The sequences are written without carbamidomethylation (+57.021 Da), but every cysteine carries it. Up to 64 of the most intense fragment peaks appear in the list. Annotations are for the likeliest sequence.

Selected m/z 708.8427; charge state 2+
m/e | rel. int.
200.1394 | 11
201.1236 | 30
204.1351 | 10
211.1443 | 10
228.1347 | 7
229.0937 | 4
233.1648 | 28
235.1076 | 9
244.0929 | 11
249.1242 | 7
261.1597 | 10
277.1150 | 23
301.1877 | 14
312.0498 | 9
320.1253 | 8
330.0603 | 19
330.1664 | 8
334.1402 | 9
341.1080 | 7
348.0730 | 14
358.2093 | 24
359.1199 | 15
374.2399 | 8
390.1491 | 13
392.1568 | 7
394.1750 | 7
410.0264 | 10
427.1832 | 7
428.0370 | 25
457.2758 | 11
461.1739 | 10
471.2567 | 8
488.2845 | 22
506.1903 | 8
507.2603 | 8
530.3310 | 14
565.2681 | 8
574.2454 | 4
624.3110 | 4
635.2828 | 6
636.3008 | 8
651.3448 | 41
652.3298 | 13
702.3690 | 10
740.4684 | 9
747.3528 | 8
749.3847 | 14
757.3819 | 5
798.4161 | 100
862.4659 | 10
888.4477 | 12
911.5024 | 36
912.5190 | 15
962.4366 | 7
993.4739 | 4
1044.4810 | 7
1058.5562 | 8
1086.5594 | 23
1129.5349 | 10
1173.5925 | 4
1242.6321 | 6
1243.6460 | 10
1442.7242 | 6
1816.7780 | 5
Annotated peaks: 374.2399 [y3 +NLK], 488.2845 [y4 +N], 651.3448 [y5 +Y], 798.4161 [y6 +F], 911.5024 [y7 +I], 1058.5562 [y8 +F], 1173.5925 [y9 +D], 244.0929 [b3 +GDA], 359.1199 [b4 +D], 506.1903 [b5 +F], 471.2567 [y4-NH3], 341.1080 [b4-H2O], 334.1402 [internal-ADF], 392.1568 [internal-YNN]
Possible identities:
#1 GDADFIFYNNLK: 0.99
Formula: C66H93N15O20
Calculated mass: 1415.6721 Da
Backbone bonds with an ion: 7 of 11
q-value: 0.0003
Precursor neutral mass: 1415.671 Da

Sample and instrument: enzyme=trypsin.